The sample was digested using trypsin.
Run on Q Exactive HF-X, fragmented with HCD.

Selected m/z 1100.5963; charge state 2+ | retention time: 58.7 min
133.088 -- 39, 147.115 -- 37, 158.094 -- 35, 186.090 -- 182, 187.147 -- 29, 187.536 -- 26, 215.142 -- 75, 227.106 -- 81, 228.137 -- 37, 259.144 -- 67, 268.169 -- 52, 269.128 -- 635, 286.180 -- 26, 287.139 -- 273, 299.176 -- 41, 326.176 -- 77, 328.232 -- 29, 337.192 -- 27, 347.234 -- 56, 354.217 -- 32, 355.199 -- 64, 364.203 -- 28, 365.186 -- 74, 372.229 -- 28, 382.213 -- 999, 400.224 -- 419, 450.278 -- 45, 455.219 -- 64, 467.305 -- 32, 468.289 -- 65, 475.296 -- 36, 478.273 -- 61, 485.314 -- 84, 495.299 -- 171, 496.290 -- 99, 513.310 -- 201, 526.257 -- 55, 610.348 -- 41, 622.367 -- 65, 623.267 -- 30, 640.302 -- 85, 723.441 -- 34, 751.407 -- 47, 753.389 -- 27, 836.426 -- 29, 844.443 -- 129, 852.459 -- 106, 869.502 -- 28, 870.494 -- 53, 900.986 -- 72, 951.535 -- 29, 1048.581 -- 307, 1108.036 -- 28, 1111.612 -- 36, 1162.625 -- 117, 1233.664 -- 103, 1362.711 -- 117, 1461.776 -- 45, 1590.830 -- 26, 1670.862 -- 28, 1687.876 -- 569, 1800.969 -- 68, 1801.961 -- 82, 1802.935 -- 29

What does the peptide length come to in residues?
It has 20 residues.

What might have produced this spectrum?
1. NATILPEVEANPVTEFQSIK: 0.99

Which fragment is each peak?
y1 147.115 | a2 158.094 | b2 186.090 | internal-TI-CO 187.147 | internal-TI 215.142 | internal-PE 227.106 | a3 259.144 | internal-ATI-H2O 268.169 | b3-H2O 269.128 | internal-ATI 286.180 | b3 287.139 | internal-PEV 326.176 | y3 347.234 | a4 372.229 | b4-H2O 382.213 | b4 400.224 | internal-PEVE 455.219 | y4 475.296 | a5 485.314 | b5-H2O 495.299 | b5 513.310 | internal-PEVEA 526.257 | y5 622.367 | internal-PEVEAN 640.302 | y6 751.407 | y15²⁺ 844.443 | y7 852.459 | y16²⁺ 900.986 | y8 951.535 | y9 1048.581 | y10 1162.625 | y11 1233.664 | y12 1362.711 | y13 1461.776 | y14 1590.830 | y15-NH3 1670.862 | y15 1687.876 | y16 1800.969 | y16 13C 1801.961

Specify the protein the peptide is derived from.
Uncharacterized protein (CKN69_01560, A0A7Z8D0K8, Carnobacterium divergens), residues 71 to 90.